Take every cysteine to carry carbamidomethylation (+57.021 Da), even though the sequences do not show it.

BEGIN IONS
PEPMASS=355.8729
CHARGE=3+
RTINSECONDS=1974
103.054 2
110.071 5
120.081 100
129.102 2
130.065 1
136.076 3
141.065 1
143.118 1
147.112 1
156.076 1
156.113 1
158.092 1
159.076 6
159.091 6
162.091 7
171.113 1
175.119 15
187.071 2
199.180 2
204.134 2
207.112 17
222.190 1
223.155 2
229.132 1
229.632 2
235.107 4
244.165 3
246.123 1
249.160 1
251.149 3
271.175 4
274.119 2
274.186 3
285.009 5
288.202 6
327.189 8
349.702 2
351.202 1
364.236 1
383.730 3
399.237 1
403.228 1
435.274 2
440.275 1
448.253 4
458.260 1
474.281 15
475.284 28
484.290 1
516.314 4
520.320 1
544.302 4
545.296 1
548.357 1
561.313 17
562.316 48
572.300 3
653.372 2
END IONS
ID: DALLHLEVR
Match probability: 0.90
Chemical formula: C47H80N14O14 | Calculated mass: 1064.5978 Da | Precursor error: -0.9 ppm | Intensity explained: 14% | Bonds covered: 7 of 8 | Order taken from the database: D1-A2
Annotation: y1 = 175.119, y2 = 274.186, y3 = 403.228, y4 = 516.314, y5 = 653.372, y5++ = 327.189, y6++ = 383.730, y7++ = 440.275, b2 = 187.071, y1-NH3 = 158.092, a2 = 159.076, immonium H = 110.071

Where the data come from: The sample was taken from Arabidopsis thaliana. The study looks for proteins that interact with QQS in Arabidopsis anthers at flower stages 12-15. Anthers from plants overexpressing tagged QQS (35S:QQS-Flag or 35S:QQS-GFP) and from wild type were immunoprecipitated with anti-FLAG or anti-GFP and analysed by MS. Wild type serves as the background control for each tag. Sample details: material: anthers; time: flower stage 12-15; genotype: wild type; extract: anti-FLAG immunoprecipitation. The sample was digested using trypsin. Tandem mass spectra were obtained on LTQ by means of HCD fragmentation.